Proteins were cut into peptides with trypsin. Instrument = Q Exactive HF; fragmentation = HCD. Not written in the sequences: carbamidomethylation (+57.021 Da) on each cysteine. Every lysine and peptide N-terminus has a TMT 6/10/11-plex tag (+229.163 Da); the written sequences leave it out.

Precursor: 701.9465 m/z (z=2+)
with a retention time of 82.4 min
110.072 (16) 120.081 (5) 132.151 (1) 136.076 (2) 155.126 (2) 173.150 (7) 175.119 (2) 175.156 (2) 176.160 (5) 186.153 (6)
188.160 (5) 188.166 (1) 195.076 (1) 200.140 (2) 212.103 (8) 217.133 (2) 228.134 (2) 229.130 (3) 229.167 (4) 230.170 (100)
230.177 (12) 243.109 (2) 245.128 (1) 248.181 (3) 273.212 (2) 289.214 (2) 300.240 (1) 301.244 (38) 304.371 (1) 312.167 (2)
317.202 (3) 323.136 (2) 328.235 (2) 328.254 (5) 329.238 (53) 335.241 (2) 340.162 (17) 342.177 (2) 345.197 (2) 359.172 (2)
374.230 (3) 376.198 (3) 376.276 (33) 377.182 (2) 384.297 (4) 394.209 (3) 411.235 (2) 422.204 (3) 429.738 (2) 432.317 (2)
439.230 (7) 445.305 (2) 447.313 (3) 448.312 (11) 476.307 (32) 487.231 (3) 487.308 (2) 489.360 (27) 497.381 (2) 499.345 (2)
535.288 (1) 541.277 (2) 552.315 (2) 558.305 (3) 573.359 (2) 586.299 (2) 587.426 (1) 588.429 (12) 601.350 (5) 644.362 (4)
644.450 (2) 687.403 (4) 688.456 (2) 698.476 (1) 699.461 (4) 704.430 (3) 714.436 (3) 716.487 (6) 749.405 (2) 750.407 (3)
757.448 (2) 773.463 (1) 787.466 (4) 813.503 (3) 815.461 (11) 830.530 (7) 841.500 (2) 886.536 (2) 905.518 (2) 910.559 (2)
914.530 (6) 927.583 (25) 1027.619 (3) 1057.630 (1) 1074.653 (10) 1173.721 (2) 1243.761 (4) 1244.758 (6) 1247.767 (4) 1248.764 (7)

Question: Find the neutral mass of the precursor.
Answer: Neutral mass: 1401.878 Da; formula: (m/z − 1.00728) × 2.

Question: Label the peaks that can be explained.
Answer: 376.276 -> y_1+, 489.360 -> y_2+, 588.429 -> y_3+, 716.487 -> y_4+, 830.530 -> y_5+, 927.583 -> y_6+, 1074.653 -> y_7+, 329.238 -> b_1+, 476.307 -> b_2+, 573.359 -> b_3+, 687.403 -> b_4+, 815.461 -> b_5+, 914.530 -> b_6+, 1027.619 -> b_7+, 698.476 -> y_4-H2O+, 699.461 -> y_4-NH3+, 813.503 -> y_5-NH3+, 910.559 -> y_6-NH3+, 1057.630 -> y_7-NH3+, 301.244 -> a_1+, 448.312 -> a_2+, 787.466 -> a_5+, 886.536 -> a_6+, 200.140 -> internal-QV-CO, 212.103 -> internal-PN, 217.133 -> internal-FP-CO, 228.134 -> internal-QV, 243.109 -> internal-NQ, 245.128 -> internal-FP, 340.162 -> internal-PNQ, 342.177 -> internal-NQV, 359.172 -> internal-FPN, 439.230 -> internal-PNQV, 487.231 -> internal-FPNQ, 552.315 -> internal-PNQVL, 120.081 -> imm. F, 230.170 -> intact tag

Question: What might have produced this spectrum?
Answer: VFPNQVLK (confidence 0.99)

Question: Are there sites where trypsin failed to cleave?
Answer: Zero missed sites.

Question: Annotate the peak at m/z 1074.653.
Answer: m/z 1074.653: y_7+, the last 7 residues (FPNQVLK), charge 1+.